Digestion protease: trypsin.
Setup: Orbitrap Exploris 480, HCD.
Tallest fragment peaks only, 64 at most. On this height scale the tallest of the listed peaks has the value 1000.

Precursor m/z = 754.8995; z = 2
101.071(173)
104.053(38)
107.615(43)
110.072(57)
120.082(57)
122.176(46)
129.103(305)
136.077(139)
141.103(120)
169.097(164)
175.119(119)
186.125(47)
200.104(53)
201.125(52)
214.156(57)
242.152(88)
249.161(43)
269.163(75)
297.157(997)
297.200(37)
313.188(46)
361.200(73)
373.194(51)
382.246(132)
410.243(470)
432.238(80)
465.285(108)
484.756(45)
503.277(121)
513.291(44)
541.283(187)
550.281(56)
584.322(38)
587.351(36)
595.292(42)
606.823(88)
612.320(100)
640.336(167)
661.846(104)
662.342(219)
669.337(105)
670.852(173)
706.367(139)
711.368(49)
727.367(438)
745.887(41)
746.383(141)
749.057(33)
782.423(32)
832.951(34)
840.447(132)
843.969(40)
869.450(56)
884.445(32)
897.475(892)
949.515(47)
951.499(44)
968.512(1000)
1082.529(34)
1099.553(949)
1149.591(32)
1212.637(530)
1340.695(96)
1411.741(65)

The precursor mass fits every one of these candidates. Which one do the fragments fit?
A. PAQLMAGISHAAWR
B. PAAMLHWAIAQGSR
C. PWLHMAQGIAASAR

Answer: A
Tally of matched b and y ions: 26 for A, 6 for B and 3 for C.

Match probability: 0.99
Peak annotations: 968.512 y9 | 297.157 b3 | 1099.553 y10 | 897.475 y8 | 1212.637 y11 | 410.243 b4 | 727.367 y6 | 662.342 y12-NH3(2+) | 541.283 b5 | 101.071 imm Q | 670.852 y12(2+) | 640.336 y5 | 169.097 b2 | 746.383 prec-NH3(2+) | 706.367 y13(2+) | 382.246 a4 | 840.447 y7 | 503.277 y4 | 141.103 a2 | 175.119 y1 | 669.337 b7 | 661.846 y12-H2O(2+) | 612.320 b6 | 1340.695 y12 | 606.823 y11(2+) | 242.152 int(QL) | 432.238 y3 | 269.163 a3 | 361.200 y2 | 1411.741 y13 | 214.156 int(QL-CO) | 110.072 imm H | 869.450 b9 | 550.281 y10(2+) | 200.104 int(AQ) | 201.125 int(IS) | 373.194 int(QLM) | 313.188 int(AQL) | 484.756 y9(2+) | 513.291 a5 | 595.292 b6-NH3 | 745.887 prec-H2O(2+) | 104.053 imm M | 584.322 a6 | 1082.529 y10-NH3 | 782.423 b8